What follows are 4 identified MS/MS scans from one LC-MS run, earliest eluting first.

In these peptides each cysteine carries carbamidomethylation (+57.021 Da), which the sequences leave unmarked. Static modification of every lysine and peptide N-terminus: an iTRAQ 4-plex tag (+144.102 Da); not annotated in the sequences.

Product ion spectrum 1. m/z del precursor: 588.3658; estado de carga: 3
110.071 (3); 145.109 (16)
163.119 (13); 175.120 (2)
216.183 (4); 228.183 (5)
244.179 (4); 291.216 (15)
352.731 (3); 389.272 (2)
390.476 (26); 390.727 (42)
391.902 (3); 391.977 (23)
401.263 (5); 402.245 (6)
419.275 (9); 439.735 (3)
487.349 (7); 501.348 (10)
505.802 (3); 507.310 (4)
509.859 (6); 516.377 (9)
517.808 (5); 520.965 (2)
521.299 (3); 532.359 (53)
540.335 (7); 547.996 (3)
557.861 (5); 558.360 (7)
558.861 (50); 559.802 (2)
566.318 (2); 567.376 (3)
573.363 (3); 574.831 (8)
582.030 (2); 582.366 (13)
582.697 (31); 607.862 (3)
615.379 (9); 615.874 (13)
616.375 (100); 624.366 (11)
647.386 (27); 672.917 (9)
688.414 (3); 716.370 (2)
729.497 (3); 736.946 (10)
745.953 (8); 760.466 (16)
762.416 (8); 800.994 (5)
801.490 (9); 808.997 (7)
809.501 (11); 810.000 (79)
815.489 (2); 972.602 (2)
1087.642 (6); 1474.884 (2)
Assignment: VKVNKDDIQK
Conf.: near certain, 99%
Calculated mass: 1762.0800 Da | Bond coverage: 9 of 9 | Order not shown by the fragments: none
Ion assignments: 145.11 cleaved tag, 216.18 a1+, 244.18 b1+, 291.22 y1+, 401.26 y2-H2O+, 402.25 y2-NH3+, 419.28 y2+, 501.35 b5++, 507.31 y9+++, 516.38 b2+, 517.81 y6++, 532.36 y3+, 558.86 b6++, 566.32 y7-NH3++, 574.83 y7++, 582.37 precursor-H2O+++, 582.70 precursor-NH3+++, 607.86 b7-NH3++, 616.38 b7++, 624.37 y8++, 647.39 y4+, 672.92 b8++, 736.95 b9++, 760.47 y9++, 762.42 y5+

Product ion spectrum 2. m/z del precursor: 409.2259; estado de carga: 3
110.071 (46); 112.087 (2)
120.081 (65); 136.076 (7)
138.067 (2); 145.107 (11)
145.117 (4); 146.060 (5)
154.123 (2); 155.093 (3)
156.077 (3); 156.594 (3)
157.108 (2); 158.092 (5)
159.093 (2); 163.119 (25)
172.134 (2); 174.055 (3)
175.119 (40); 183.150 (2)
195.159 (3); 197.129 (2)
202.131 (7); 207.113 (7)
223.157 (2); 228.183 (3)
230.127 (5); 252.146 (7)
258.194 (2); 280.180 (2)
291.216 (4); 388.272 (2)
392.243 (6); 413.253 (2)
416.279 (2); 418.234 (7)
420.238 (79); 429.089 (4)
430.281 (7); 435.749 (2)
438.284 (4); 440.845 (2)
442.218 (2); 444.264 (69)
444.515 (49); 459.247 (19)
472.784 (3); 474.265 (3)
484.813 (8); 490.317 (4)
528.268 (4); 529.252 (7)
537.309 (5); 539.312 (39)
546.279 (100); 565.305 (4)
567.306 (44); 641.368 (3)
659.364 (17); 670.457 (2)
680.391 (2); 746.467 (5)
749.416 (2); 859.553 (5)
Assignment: GFAFISFHR
Conf.: near certain, 99%
Calculated mass: 1224.6526 Da | Bond coverage: 7 of 8 | Order not shown by the fragments: F2-A3
Ion assignments: 110.07 imm. H, 112.09 imm. R-NH3, 120.08 imm. F, 145.11 cleaved tag, 156.59 y2++, 157.11 y1-H2O+, 158.09 y1-NH3+, 175.12 y1+, 202.13 b1+, 230.13 y3++, 392.24 a3+, 420.24 b3+, 442.22 y3-NH3+, 459.25 y3+, 528.27 y4-H2O+, 529.25 y4-NH3+, 539.31 a4+, 546.28 y4+, 567.31 b4+, 659.36 y5+, 680.39 b5+, 749.42 b6-H2O+

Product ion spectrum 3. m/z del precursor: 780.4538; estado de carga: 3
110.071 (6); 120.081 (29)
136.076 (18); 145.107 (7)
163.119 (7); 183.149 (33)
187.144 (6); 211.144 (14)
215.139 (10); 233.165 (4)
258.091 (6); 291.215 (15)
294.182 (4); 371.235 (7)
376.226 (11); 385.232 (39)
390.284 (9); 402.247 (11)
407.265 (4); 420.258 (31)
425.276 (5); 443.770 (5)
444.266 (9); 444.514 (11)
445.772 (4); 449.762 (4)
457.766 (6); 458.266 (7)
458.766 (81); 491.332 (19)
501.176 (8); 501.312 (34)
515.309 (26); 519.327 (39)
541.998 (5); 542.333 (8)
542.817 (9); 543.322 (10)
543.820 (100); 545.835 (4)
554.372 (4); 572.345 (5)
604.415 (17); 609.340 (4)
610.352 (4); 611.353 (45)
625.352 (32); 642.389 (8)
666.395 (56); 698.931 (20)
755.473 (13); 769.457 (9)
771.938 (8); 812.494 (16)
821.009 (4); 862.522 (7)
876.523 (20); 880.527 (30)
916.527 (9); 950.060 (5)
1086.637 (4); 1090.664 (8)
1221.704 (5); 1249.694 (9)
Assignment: KHSQFIGYPITLFVEK
Conf.: near certain, 99%
Calculated mass: 2338.3415 Da | Bond coverage: 10 of 15 | Order not shown by the fragments: K1-Q4, P9-I10, T11-L12
Ion assignments: 110.07 imm. H, 120.08 imm. F, 136.08 imm. Y, 145.11 cleaved tag, 183.15 PI-CO internal, 187.14 IT-CO internal, 211.14 PI internal, 215.14 IT internal, 291.22 y1+, 376.23 b4-H2O++, 385.23 b4++, 402.25 y2-H2O+, 420.26 y2+, 425.28 PITL internal, 449.76 b5-H2O++, 458.77 b5++, 501.31 y3-H2O+, 515.31 b6++, 519.33 y3+, 543.82 b7++, 545.84 y8++, 572.35 PITLF internal, 625.35 b8++, 666.40 y4+, 769.46 b4+, 771.94 b11-H2O++, 862.52 y6-H2O+, 880.53 y6+, 916.53 b5+, 1086.64 b7+, 1090.66 y8+, 1221.70 a8+, 1249.69 b8+

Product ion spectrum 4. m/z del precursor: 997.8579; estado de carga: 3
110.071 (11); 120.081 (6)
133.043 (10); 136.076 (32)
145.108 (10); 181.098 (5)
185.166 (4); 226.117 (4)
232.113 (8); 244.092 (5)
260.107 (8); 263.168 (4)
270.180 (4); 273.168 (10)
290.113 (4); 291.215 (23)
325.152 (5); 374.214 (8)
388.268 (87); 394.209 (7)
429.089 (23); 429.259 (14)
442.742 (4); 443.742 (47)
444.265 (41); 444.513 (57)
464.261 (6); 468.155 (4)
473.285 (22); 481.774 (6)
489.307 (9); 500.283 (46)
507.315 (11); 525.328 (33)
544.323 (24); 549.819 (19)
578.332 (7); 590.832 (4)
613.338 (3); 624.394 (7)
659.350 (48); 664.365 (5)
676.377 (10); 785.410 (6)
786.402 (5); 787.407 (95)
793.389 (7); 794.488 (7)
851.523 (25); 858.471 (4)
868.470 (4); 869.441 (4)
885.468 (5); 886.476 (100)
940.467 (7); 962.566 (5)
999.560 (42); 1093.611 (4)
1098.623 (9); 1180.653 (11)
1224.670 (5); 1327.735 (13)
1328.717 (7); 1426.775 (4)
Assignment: QTVADQVLVGSYCVFSNQGGLVHPK
Conf.: near certain, 99%
Calculated mass: 2990.5528 Da | Bond coverage: 16 of 24 | Order not shown by the fragments: G10-V14, S16-Q18, G19-L21
Ion assignments: 110.07 imm. H, 120.08 imm. F, 133.04 imm. C(cam), 136.08 imm. Y, 145.11 cleaved tag, 232.11 CV-CO internal, 244.09 DQ internal, 260.11 CV internal, 263.17 y3++, 270.18 LVG internal, 273.17 b1+, 291.22 y1+, 374.21 b2+, 388.27 y2+, 468.16 GSYC internal, 473.29 b3+, 507.32 y3-H2O+, 525.33 y3+, 544.32 b4+, 590.83 y10++, 624.39 y4+, 659.35 b5+, 664.37 y11++, 785.41 y13-NH3++, 787.41 b6+, 851.52 y7+, 858.47 a7+, 868.47 b7-H2O+, 869.44 b7-NH3+, 886.48 b7+, 999.56 b8+, 1098.62 b9+, 1180.65 y10+, 1327.74 y11+, 1328.72 y11+ M+1

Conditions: Species of origin: Homo sapiens. Sample details: strain: HCT116; material: cells; health: colorectal cancer; itraq mix: metastatic clone (116, 117) vs non-metastatic parent clone (114, 115). Enzymatic digestion was performed using trypsin. Tandem mass spectra were obtained on LTQ Orbitrap Velos.